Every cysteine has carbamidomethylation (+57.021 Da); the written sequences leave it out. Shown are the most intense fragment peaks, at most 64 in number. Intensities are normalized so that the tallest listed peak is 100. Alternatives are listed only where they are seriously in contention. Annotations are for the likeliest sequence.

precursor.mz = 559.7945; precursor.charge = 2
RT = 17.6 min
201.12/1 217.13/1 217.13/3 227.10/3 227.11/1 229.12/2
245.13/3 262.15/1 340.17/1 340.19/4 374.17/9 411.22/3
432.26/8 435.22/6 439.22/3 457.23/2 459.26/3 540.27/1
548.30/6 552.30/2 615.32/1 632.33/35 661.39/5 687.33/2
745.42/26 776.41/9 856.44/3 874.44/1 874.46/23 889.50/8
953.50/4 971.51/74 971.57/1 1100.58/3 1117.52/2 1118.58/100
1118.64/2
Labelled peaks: y2 +SR at 262.15, y4 +GL at 432.26, y6 +AE at 632.33, y7 +L at 745.42, y8 +E at 874.46, y9 +P at 971.51, b2 +FP at 245.13, b3 +E at 374.17, b6 +LAE at 687.33, y9-18 at 953.50, a2 at 217.13, parent at 1118.58, LS internal at 201.12, PE internal at 227.10, PEL internal at 340.19, PELA internal at 411.22, PELAE internal at 540.27
Candidate: FPELAEGLSR
Confidence: secure
Could also be: nothing close
Mods: none; Calculated monoisotopic mass: 1117.5768 Da; Mass error: -2.1 ppm; Explained intensity: 83%; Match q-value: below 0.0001; Taxon: Akkermansia muciniphila
Another precursor seems to contribute: EVLDLIGGSSK (2+, m/z 559.31): b2 at 229.12, y5 at 435.22, b4 at 457.23, y6 at 548.30, y7 at 661.39, y8 at 776.41, y9 at 889.50

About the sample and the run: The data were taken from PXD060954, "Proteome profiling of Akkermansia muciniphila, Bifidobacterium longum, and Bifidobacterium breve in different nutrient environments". Biological source: Akkermansia muciniphila ATCC BAA-835. The sample: strain: ATCC BAA-835; treatment: monoculture; medium: BHI base medium; material: cell pellet; time: 24 h. Digestion was done with trypsin. Instrument = timsTOF Pro.